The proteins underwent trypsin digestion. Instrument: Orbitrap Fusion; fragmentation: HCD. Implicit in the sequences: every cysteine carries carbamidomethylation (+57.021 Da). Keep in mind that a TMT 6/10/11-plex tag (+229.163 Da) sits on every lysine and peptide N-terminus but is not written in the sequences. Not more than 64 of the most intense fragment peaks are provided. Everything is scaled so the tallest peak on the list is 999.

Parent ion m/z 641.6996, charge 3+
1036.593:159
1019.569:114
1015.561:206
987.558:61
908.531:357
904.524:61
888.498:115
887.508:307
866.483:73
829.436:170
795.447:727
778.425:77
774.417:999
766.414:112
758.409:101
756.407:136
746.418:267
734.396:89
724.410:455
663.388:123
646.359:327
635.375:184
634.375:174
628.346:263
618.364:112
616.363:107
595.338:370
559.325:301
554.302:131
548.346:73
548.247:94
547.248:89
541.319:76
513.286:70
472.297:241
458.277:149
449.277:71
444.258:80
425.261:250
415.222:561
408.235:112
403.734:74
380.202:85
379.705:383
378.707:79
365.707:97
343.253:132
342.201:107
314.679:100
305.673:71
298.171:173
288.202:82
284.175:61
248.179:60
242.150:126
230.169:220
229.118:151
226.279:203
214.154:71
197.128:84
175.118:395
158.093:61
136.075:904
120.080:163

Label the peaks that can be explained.
m/z 175.118: y1 +R
m/z 288.202: y2 +L
m/z 425.261: y3 +H
m/z 554.302: y4 +E
m/z 724.410: y6 +GL
m/z 795.447: y7 +A
m/z 908.531: y8 +I
m/z 1036.593: y9 +Q
m/z 343.253: b1 +L
m/z 472.297: b2 +E
m/z 559.325: b3 +S
m/z 646.359: b4 +S
m/z 774.417: b5 +Q
m/z 887.508: b6 +L
m/z 1015.561: b7 +Q
m/z 158.093: y1-NH3
m/z 408.235: y3-NH3
m/z 778.425: y7-NH3
m/z 1019.569: y9-NH3
m/z 541.319: b3-H2O
m/z 628.346: b4-H2O
m/z 756.407: b5-H2O
m/z 866.483: b14-NH3^2
m/z 618.364: a4
m/z 214.154: int. QL-CO
m/z 242.150: int. QL
m/z 230.169: cleaved tag

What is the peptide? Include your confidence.
LESSQLQIAGLEHLR, probability 99%

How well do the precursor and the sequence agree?
The calculated value is m/z 641.7002, and the resulting error is -1.0 ppm.